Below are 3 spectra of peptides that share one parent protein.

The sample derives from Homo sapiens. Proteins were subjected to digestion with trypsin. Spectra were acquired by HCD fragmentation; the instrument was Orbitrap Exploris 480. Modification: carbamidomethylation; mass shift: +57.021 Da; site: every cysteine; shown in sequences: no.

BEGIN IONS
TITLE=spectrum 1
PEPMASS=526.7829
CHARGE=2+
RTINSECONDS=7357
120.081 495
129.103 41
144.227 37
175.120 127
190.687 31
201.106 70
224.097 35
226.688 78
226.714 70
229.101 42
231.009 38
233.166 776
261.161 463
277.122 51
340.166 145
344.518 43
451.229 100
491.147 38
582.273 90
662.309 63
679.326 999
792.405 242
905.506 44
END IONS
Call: FLLPMFER
Match confidence: 99%
Ions assigned: {"120.081": "imm(F)", "175.120": "y1", "201.106": "int PM-CO", "229.101": "int PM", "233.166": "a2", "261.161": "b2", "277.122": "int FE", "340.166": "y5++", "451.229": "y3", "582.273": "y4", "679.326": "y5", "792.405": "y6", "905.506": "y7"}

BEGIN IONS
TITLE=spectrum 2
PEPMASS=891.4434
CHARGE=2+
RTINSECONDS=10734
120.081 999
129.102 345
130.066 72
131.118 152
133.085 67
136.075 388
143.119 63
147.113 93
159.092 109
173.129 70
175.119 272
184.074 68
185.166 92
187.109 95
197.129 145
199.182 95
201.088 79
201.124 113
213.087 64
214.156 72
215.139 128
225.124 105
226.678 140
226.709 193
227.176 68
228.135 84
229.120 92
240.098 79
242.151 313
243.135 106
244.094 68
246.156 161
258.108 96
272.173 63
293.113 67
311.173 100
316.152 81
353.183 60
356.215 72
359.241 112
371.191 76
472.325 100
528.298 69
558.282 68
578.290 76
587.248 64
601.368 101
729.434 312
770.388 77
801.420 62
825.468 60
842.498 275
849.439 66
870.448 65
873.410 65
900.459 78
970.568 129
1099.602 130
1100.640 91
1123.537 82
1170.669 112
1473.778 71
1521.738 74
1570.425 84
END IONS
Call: FEMGFAEQLQEIIAR
Match confidence: 90%
Ions assigned: {"120.081": "imm(F)", "175.119": "y1", "246.156": "y2", "353.183": "int EQL-H2O", "359.241": "y3", "371.191": "int EQL", "472.325": "y4", "601.368": "y5", "729.434": "y6", "842.498": "y7", "970.568": "y8", "1099.602": "y9"}

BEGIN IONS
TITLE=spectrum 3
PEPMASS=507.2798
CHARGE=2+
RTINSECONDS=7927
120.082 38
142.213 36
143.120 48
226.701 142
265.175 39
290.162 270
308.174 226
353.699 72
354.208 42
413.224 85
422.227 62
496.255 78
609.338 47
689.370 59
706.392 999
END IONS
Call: GLHPLFSSR
Match confidence: 99%
Ions assigned: {"120.082": "imm(F)", "143.120": "a2", "290.162": "b3-H2O", "308.174": "b3", "353.699": "y6++", "413.224": "y7-H2O++", "422.227": "y7++", "496.255": "y4", "609.338": "y5", "689.370": "y6-NH3", "706.392": "y6"}

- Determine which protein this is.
  ATP-dependent RNA helicase DDX54 (DDX54, Q8TDD1).

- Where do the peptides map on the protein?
  FLLPMFER (150-157), FEMGFAEQLQEIIAR (253-267), GLHPLFSSR (543-551).

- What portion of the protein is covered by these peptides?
  In residues: 32 of 881, or 4%.